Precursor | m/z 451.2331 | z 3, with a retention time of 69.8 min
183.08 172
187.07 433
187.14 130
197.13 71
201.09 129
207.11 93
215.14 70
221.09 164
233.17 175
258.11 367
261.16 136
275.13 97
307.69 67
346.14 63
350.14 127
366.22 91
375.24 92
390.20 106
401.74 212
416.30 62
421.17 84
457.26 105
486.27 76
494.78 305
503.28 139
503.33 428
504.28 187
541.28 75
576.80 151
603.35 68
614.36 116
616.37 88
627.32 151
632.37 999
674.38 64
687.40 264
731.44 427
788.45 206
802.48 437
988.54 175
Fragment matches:
* 416.30 = y3 +LRK
* 503.33 = y4 +S
* 632.37 = y5 +E
* 731.44 = y6 +V
* 366.22 = y6++
* 802.48 = y7 +A
* 401.74 = y7++
* 988.54 = y9 +GE
* 494.78 = y9++
* 201.09 = b2 +EA
* 421.17 = b4 +YG
* 614.36 = y5-H2O
* 307.69 = y5-H2O++
* 457.26 = y8-H2O++
* 183.08 = b2-H2O
* 346.14 = b3-H2O
* 187.07 = internal-GE
* 221.09 = internal-YG
* 258.11 = internal-GEA
* 350.14 = internal-YGE
* 486.27 = internal-ESLR
Putative peptide: EAYGEAVESLRK
Reliability: near certain
Modified residues: none | Elemental formula: C58H94N16O21 | Theoretical neutral mass: 1350.6779 Da | Intensity explained: 68% | Cleavages seen: 8 of 11 | Source protein: Thioredoxin (CT1215, Q8KD40) | Organism: Chlorobaculum tepidum | Order not shown by the fragments: E1-A2, L10-K12
Apparently also in the isolation window: ITAIIEGGK, charge 2, m/z 451.27; its peaks: b2 215.14, y3 261.16, y4 390.20, y5 503.28, y6 616.37, y7 687.40, y8 788.45

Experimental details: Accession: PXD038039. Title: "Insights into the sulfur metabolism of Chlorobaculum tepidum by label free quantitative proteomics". Sampled organism(s): Chlorobaculum tepidum TLS. Conditions of this sample: material: whole cell lysate; time: 20 hours post incubation. The digest was prepared with trypsin. The peptide ions were fragmented by HCD.